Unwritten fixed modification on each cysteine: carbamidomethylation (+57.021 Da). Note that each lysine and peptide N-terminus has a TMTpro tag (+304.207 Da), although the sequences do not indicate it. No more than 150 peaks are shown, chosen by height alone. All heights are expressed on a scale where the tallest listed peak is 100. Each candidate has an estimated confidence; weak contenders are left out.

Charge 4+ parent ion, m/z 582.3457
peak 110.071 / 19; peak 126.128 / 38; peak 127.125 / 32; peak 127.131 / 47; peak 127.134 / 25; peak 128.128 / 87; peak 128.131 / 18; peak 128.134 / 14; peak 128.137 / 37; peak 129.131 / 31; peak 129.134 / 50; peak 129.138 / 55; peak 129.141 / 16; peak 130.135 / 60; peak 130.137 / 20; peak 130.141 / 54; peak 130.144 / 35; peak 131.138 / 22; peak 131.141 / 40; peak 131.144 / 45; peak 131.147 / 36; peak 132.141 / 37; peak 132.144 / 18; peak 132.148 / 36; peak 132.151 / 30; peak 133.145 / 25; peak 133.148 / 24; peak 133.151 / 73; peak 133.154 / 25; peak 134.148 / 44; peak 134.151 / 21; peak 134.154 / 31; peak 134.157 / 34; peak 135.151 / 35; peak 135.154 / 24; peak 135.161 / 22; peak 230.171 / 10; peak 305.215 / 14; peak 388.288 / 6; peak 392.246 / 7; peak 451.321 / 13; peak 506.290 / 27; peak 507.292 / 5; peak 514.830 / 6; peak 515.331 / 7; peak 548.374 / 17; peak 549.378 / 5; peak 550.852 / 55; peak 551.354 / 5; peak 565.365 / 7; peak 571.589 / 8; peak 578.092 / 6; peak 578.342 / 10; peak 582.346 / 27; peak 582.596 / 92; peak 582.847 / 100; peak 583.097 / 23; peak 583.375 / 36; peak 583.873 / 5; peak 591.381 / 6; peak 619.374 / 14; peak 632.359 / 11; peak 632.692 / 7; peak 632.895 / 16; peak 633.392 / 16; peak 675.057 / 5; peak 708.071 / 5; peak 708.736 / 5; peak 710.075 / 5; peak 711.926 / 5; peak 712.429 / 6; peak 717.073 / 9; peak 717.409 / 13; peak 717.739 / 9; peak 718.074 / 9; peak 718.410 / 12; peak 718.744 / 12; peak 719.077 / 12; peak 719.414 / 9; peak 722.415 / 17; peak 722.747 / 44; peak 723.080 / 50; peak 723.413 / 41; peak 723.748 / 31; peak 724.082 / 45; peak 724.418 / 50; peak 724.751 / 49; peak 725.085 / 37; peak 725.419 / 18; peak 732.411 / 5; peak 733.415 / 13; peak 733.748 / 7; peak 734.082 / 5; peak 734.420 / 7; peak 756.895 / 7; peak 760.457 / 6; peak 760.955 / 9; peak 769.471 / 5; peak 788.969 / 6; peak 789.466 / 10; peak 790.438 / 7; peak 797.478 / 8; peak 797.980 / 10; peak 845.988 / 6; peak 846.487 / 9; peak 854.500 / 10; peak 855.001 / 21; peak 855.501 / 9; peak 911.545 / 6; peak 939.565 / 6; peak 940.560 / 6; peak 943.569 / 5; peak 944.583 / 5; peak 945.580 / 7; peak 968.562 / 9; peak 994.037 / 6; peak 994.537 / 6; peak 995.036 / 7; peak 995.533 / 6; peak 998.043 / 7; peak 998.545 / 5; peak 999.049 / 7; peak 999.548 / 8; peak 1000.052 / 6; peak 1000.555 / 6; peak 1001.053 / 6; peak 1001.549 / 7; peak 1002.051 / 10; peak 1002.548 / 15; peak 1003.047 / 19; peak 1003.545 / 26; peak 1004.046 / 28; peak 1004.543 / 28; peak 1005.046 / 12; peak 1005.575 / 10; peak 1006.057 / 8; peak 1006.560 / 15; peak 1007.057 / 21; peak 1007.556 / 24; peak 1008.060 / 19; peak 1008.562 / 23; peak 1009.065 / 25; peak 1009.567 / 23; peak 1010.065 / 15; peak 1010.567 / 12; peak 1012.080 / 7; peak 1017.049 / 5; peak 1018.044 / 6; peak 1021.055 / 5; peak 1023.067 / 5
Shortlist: {"SNINGPGTPRPLNRPK": "very strong, 99%"}
PTMs: only the fixed ones
Chemical formula: C89[13C]14H174N28[15N]4O28
Calculated mass: 2325.3526 Da
Mass error: +0.5 ppm
Explained intensity: 53%
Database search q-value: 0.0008
From protein: Serine/threonine-protein phosphatase 4 regulatory subunit 2 (PPP4R2, Q9NY27)
Position in protein: 166-181
Protein's organism: Homo sapiens
Precursor neutral mass: 2325.354 Da
Explained peaks: [(126.128, "reporter"), (127.125, "reporter"), (127.131, "reporter"), (127.134, "reporter"), (128.128, "reporter"), (128.131, "reporter"), (128.134, "reporter"), (128.137, "reporter"), (129.131, "reporter"), (129.134, "reporter"), (129.138, "reporter"), (129.141, "reporter"), (130.135, "reporter"), (130.137, "reporter"), (130.141, "reporter"), (130.144, "reporter"), (131.138, "reporter"), (131.141, "reporter"), (131.144, "reporter"), (131.147, "reporter"), (132.141, "reporter"), (132.144, "reporter"), (132.148, "reporter"), (132.151, "reporter"), (133.145, "reporter"), (133.148, "reporter"), (133.151, "reporter"), (133.154, "reporter"), (134.148, "reporter"), (134.151, "reporter"), (134.154, "reporter"), (134.157, "reporter"), (135.151, "reporter"), (135.154, "reporter"), (135.161, "reporter"), (305.215, "cleaved tag"), (392.246, "b1"), (451.321, "y1"), (506.290, "b2"), (507.292, "b2 M+1"), (514.830, "y6++"), (515.331, "y6++ M+1"), (548.374, "y2"), (549.378, "y2 M+1"), (578.092, "p-NH3++++"), (578.342, "int(PRPLN)"), (582.346, "p++++"), (591.381, "a3"), (619.374, "b3"), (632.895, "y8-NH3++"), (633.392, "y8-NH3++ M+1"), (711.926, "y10-NH3++"), (712.429, "y10-NH3++ M+1"), (733.415, "b4"), (734.420, "b4 M+1"), (760.457, "y11-NH3++"), (760.955, "y11-NH3++ M+1"), (788.969, "y12-NH3++"), (789.466, "y12-NH3++ M+1"), (790.438, "b5"), (797.478, "y12++"), (797.980, "y12++ M+1"), (845.988, "y13-NH3++"), (846.487, "y13-NH3++ M+1"), (854.500, "y13++"), (855.001, "y13++ M+1"), (855.501, "y13++ M+2")]

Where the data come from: Sample organism: Homo sapiens. The sample: material: cells. Proteins were proteolysed with trypsin. The peptide ions were fragmented by HCD.